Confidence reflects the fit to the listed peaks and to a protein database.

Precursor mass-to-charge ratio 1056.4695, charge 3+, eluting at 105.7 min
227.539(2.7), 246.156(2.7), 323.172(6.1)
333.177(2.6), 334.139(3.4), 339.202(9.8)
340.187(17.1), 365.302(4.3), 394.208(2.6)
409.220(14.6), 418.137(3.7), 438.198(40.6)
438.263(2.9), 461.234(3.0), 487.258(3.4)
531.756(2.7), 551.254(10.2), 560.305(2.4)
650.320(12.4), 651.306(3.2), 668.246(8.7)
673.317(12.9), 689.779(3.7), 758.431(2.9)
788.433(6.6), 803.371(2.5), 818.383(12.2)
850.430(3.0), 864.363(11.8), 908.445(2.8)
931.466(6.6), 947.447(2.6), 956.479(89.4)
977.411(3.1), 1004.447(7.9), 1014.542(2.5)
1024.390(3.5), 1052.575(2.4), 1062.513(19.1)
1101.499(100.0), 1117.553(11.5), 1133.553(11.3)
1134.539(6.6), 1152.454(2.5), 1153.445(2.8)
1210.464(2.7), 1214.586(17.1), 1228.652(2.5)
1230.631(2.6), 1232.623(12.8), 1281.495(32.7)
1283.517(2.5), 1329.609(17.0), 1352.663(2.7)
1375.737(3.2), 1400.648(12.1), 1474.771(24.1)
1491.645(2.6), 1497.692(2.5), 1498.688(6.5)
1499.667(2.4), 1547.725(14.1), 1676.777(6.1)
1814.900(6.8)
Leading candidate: APDHSC[Carbamidomethyl]PVC[Carbamidomethyl]QEPLEFADLPGEFFDYAR (confidence 0.99)
Chemical formula: C141H199N35O45S2; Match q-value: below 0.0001; Species: Myxococcus xanthus
Fragment assignments:
y9 1101.499
b11 1281.495
y10 1214.586
internal EPL 340.187
y11 1329.609
y3 409.220
y13 1547.725
internal PLEFAD 673.317
y6 818.383
y12 1400.648
b8 864.363
y9++ 551.254
b6 668.246
y8 1004.447
b12++ 689.779
internal C[Carbamidomethyl]QE 418.137
b9 1024.390
internal PLEF 487.258
internal FAD 334.139
b17++ 977.411
y2 246.156
b13 1491.645
b10 1152.454

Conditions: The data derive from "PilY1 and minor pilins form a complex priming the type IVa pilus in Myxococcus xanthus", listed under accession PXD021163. Sample organism: Myxococcus xanthus DK 1622. Experimental condition: strain: DK1622 derivative. Protein digestion was performed with trypsin. Spectra from Q Exactive.